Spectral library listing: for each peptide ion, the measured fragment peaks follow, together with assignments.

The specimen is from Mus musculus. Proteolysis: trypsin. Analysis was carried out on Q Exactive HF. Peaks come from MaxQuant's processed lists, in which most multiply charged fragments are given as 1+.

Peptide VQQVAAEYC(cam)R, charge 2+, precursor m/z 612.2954
(101.072,6) (immonium Q)
(101.108,4)
(102.055,4) (immonium E)
(110.072,4)
(115.087,1)
(117.103,10)
(120.081,3)
(127.087,1)
(129.066,1)
(129.103,60)
(130.050,1)
(130.087,8)
(131.082,1)
(133.043,3) (immonium C(cam))
(136.076,6) (immonium Y)
(141.102,4)
(147.076,1)
(147.113,12)
(155.118,5)
(157.134,4)
(159.113,2)
(169.097,16)
(175.119,9) (y1)
(182.129,3)
(183.113,6)
(185.092,3)
(185.129,4)
(187.108,1)
(194.081,1)
(197.165,2)
(198.088,2)
(200.140,8) (a2)
(201.087,2)
(204.135,1)
(210.026,5)
(211.108,8) (b2-NH3)
(213.087,1)
(217.119,1)
(228.135,22) (b2)
(239.095,1)
(240.098,2)
(240.135,7)
(245.161,1)
(256.166,4)
(257.125,3)
(258.145,7)
(266.150,4)
(276.156,13)
(295.213,2)
(298.140,20)
(305.061,2)
(313.224,3)
(316.151,4)
(337.187,9)
(339.167,3) (b3-NH3)
(355.070,5)
(356.193,7) (b3)
(356.266,1)
(357.067,3)
(375.224,3)
(384.261,4)
(410.204,1)
(426.235,9)
(438.235,1) (b4-NH3)
(444.246,100)
(466.230,12)
(484.240,3)
(490.237,1)
(498.213,5) (y3)
(515.283,7)
(594.327,3)
(627.256,2) (y4)
(698.295,6) (y5)
(767.357,1)
(768.361,3)
(769.330,16) (y6)
(838.396,3)
(839.396,5)
(848.434,1)
(868.400,8) (y7)
(909.433,3)
(910.435,4)
(979.432,1) (y8-NH3)
(996.459,15) (y8)
(1022.517,7)
(1093.554,4)
Probability: 0.99

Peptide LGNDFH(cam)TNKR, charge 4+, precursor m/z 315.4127
(101.072,3)
(101.108,2) (immonium K)
(102.056,3)
(103.055,3)
(104.127,2)
(110.072,26) (immonium H)
(112.088,14) (immonium R-NH3)
(113.072,2)
(115.051,5)
(115.087,6)
(116.071,12)
(118.750,1)
(120.081,63) (immonium F)
(124.040,4)
(127.051,82)
(127.741,1)
(129.103,68)
(130.087,18)
(131.460,2)
(133.015,2)
(136.003,3)
(136.076,27)
(141.066,4)
(141.103,5)
(143.082,3)
(143.118,13) (a2)
(144.077,3)
(145.061,3)
(147.113,31)
(155.045,31)
(156.077,3)
(157.134,3)
(158.093,7) (y1-NH3)
(161.939,2)
(167.093,69)
(169.097,9)
(172.072,24)
(173.129,2)
(175.119,100) (y1)
(178.062,2)
(180.673,2)
(184.072,3)
(185.093,2)
(185.104,2)
(185.114,1)
(186.123,2)
(187.109,2)
(194.616,2)
(198.088,3)
(199.108,4)
(203.128,2)
(207.113,4)
(209.134,2) (y3 2+)
(216.135,4)
(218.151,3)
(223.064,4)
(225.043,4)
(226.156,2)
(230.078,3)
(234.146,2)
(235.108,14)
(239.114,4)
(240.135,2)
(241.783,2)
(244.166,21)
(270.073,8)
(272.173,9)
(296.136,8)
(299.062,4)
(303.215,16) (y2)
(325.130,5)
(342.157,12)
(347.691,3) (y5-H2O 2+)
(356.697,32) (y5 2+)
(376.195,2)
(376.845,2)
(400.230,3) (y3-NH3)
(417.258,12) (y3)
(420.410,2)
(430.231,26) (y6 2+)
(435.224,2)
(439.173,5)
(457.183,3) (int. DFH(cam))
(461.888,2)
(478.739,6) (y7-H2O 2+)
(487.745,22) (y7 2+)
(508.197,2)
(518.306,49) (y4)
(518.595,2)
(520.703,2)
(527.740,2)
(535.717,2)
(536.254,13) (y8-NH3 2+)
(651.910,2)
(712.385,2) (y5)
(713.386,3)
(839.030,2)
(865.788,2)
(871.780,2)
(1130.407,2)
Probability: 0.90

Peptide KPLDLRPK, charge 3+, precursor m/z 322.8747
(102.056,3)
(104.054,5)
(110.072,5)
(112.088,5) (immonium R-NH3)
(115.087,5)
(116.071,2)
(120.081,39)
(128.071,1)
(129.103,64) (y1-H2O)
(130.087,19) (y1-NH3)
(136.076,10)
(141.066,1)
(141.103,5)
(142.111,2)
(143.118,2)
(147.113,29) (y1)
(155.082,1)
(157.109,3)
(157.134,7)
(158.093,7)
(159.092,3)
(170.105,2)
(173.081,1)
(173.129,5)
(175.120,34)
(181.134,2)
(183.113,6)
(183.150,51)
(185.129,1)
(185.165,14)
(186.125,1)
(190.098,3)
(191.118,13)
(197.129,5)
(199.108,1)
(199.144,1)
(199.181,20)
(201.124,18)
(203.118,3)
(204.135,2)
(209.129,3) (b2-NH3)
(209.613,1)
(210.124,1)
(211.145,15)
(215.115,3)
(219.113,2)
(222.124,1)
(226.155,10) (b2)
(227.139,2) (y2-NH3)
(227.176,7)
(229.119,7)
(230.636,3)
(231.113,1)
(232.141,4)
(234.146,10)
(242.114,1)
(244.148,2)
(244.166,20) (y2)
(249.099,5)
(253.166,20)
(264.182,5)
(270.193,12)
(288.156,6)
(288.204,15)
(303.178,9)
(326.172,24) (int. PLD)
(339.240,4) (b3)
(347.230,18)
(366.178,5)
(383.241,2) (y3-NH3)
(385.221,6) (int. DLR)
(385.257,18)
(400.268,10) (y3)
(402.235,1)
(403.231,6)
(416.263,22)
(417.247,4)
(432.258,16)
(436.258,1) (b4-H2O)
(437.241,11) (b4-NH3)
(454.267,13) (b4)
(458.299,2)
(460.314,4)
(470.273,1)
(496.325,2) (y4-NH3)
(498.304,3) (int. LDLR)
(500.284,6)
(513.352,100) (y4)
(531.291,15)
(532.274,3)
(533.248,2)
(542.368,6)
(545.343,2)
(595.357,3) (int. PLDLR)
(611.353,3) (y5-NH3)
(613.368,3)
(628.379,59) (y5)
(710.421,8)
(741.464,37) (y6)
(838.517,31) (y7)
Probability: 0.99

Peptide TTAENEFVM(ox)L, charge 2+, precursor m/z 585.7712
(101.071,2)
(102.056,6) (immonium E)
(104.017,2)
(104.053,5) (immonium M)
(104.118,3)
(111.045,14)
(112.418,2)
(113.071,2)
(115.087,2)
(118.463,3)
(120.081,100) (immonium F)
(129.103,23)
(130.065,9)
(130.087,30)
(132.102,23) (y1)
(133.086,88)
(135.991,3)
(136.076,34)
(137.060,2)
(145.097,2)
(147.077,3)
(147.113,9)
(147.145,2)
(149.272,2)
(153.103,2)
(155.070,4)
(155.082,3)
(157.097,13)
(157.134,2)
(159.077,10)
(159.092,6)
(165.102,3)
(166.053,3)
(166.087,27)
(169.134,9)
(171.113,3)
(173.092,10)
(173.129,4)
(175.097,3)
(175.108,26) (a2)
(175.119,14)
(177.113,19)
(183.113,3)
(183.149,3)
(185.092,22) (b2-H2O)
(185.165,2)
(187.108,7)
(187.144,2)
(195.123,9)
(197.129,4)
(199.181,5)
(200.139,3)
(201.087,5)
(201.106,2)
(201.124,9)
(203.103,22) (b2)
(211.144,11)
(212.103,4)
(213.160,3)
(215.140,48) (y2-CH4SO)
(219.123,2)
(220.582,3)
(226.082,5)
(227.103,2)
(227.176,3)
(228.134,2)
(229.155,10)
(233.132,12)
(239.149,2)
(242.150,5)
(243.134,5)
(244.093,12)
(247.111,4)
(247.144,2)
(249.123,3)
(256.129,10) (b3-H2O)
(261.127,5) (y2-H2O)
(279.138,57) (y2)
(283.175,3)
(305.053,4)
(305.064,4)
(320.144,2)
(324.192,2)
(325.188,14)
(357.177,2)
(378.206,6) (y3)
(391.162,6) (int. NEF)
(403.183,2) (b4)
(439.275,12)
(472.260,6)
(486.485,2)
(536.556,2)
(602.362,4)
(611.232,3)
(632.092,2)
(646.269,6) (b6)
(712.880,2)
(793.339,3) (b7)
(877.434,2)
(960.458,2)
Probability: 0.99